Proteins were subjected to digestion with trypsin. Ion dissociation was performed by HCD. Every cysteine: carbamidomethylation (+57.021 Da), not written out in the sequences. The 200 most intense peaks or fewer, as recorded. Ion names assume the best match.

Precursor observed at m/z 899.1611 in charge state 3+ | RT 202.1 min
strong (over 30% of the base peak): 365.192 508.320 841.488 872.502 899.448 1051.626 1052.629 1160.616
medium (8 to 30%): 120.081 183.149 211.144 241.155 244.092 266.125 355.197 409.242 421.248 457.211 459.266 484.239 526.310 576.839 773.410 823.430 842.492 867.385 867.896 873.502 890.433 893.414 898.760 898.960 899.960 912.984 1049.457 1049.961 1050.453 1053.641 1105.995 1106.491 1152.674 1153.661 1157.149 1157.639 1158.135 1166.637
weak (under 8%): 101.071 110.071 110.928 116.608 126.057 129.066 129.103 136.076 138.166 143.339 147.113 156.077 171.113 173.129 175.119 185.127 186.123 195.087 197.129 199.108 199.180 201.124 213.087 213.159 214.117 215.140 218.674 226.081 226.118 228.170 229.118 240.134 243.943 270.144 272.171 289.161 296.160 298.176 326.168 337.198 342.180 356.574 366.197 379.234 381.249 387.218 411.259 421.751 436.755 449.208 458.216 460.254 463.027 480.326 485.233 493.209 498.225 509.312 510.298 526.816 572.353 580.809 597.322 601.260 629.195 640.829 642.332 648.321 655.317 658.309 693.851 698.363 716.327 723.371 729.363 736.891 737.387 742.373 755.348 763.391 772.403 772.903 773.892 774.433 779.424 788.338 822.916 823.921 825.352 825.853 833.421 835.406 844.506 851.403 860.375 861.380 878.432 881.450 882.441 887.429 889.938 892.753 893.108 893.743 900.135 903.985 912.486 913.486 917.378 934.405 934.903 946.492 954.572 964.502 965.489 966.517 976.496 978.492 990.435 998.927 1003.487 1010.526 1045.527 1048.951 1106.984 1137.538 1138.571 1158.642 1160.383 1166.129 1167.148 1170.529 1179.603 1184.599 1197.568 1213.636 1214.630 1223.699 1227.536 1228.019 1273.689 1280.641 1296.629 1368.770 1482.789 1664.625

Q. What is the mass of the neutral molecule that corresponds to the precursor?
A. It comes to 2694.461 Da, via (m/z − 1.00728) × 3.

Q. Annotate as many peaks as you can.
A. y1 +R at 175.119, y3 +GG at 289.161, y5 +GL at 459.266, y6 +L at 572.353, y9 +PTA at 841.488, y9++ at 421.248, y10 +L at 954.572, y11 +P at 1051.626, y11++ at 526.310, y12 +T at 1152.674, y12++ at 576.839, y13 +A at 1223.699, y16 +N(+0.98)GS at 1482.789, y19++ +PLM at 912.486, y24++ at 1166.129, b2 +GH at 195.087, b3 +A at 266.125, b4 +V at 365.192, b8++ at 387.218, b9 +V at 872.502, b9++ at 436.755, b16++ at 772.403, b17++ +T at 822.916, b7-H2O at 642.332, b16-H2O++ at 763.391, a4 at 337.198, a9 at 844.506, int AV at 171.113, int PL-CO at 183.149, int AL at 185.127, int VP at 197.129, int PT at 199.108, int PL at 211.144, int LV at 213.159, int TL at 215.140, int ATP at 270.144, int PPT at 296.160, int PPTL at 409.242, int PTLV at 411.259, int PLMN(+0.98) at 457.211, int PLMN(+0.98)GS at 601.260, H immonium at 110.071, b4 13C at 366.197, y9++ 13C at 421.751, int PLMN(+0.98) 13C at 458.216, y11++ 13C at 526.816, b16++ 13C at 772.903, y9 13C at 842.492, b9 13C at 873.502, y11 13C at 1052.629, y11 13C2 at 1053.641, y24++ 13C at 1166.637, y24++ 13C2 at 1167.148

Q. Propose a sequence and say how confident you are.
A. GHAVPPTLVPLMN(+0.98)GSATPLPTALGLGGR
Posterior probability: 0.99

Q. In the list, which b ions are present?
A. b2, b3, b4, b8, b9, b16 and b17.